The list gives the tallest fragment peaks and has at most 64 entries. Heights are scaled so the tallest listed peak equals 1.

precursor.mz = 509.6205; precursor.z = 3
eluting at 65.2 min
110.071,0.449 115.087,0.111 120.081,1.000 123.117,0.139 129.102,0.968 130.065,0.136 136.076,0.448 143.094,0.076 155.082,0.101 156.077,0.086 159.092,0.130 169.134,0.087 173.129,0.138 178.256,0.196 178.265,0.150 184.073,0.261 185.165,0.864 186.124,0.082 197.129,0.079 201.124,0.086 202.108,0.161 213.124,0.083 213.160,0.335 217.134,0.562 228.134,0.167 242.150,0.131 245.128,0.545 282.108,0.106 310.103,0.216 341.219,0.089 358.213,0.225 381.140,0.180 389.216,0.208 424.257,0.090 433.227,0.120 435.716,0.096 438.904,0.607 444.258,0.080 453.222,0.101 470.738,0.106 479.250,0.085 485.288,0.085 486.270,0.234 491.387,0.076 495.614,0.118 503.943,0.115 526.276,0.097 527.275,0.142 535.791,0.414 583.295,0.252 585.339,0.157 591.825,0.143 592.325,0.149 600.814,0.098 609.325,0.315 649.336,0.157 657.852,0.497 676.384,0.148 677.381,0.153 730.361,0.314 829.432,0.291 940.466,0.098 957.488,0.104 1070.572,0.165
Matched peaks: 120.081 (F immonium), 185.165 (a2), 438.904 (y12 3+), 217.134 (int PF-CO), 245.128 (int PF), 657.852 (y12 2+), 110.071 (H immonium), 535.791 (y10 2+), 213.160 (b2), 609.325 (y11 2+), 730.361 (y7), 829.432 (y8), 583.295 (y6), 486.270 (int PFLQ), 358.213 (int PFL), 389.216 (y4), 228.134 (int QV), 1070.572 (y10), 585.339 (int PFLQV), 649.336 (y12-NH3 2+), 527.275 (y10-NH3 2+), 242.150 (int LQ), 503.943 (parent-NH3 3+), 470.738 (y9-NH3 2+), 957.488 (y9), 940.466 (y9-NH3), 600.814 (y11-NH3 2+), 526.276 (y5), 341.219 (int LQV), 169.134 (int VP-CO), 479.250 (y9 2+), 186.124 (int GK), 197.129 (int VP)
Sequences that fit: {"IVPFLQVFGHGKAN": "secure, 99%"}
Modifications: none; Molecular formula: C73H111N19O17; Mass error: -0.6 ppm; Matched intensity: 64%; Bonds covered: 9 of 13

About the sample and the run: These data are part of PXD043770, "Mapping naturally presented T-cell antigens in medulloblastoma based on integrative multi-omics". In terms of species, the sample is from Homo sapiens. Experimental condition: material: brain tumor tissue; clinical group: medulloblastoma; extract: HLA class II immunoprecipitation (Tü39 and L243). The peptides went into the measurement without being digested by a protease. Setup: Orbitrap Fusion Lumos, HCD.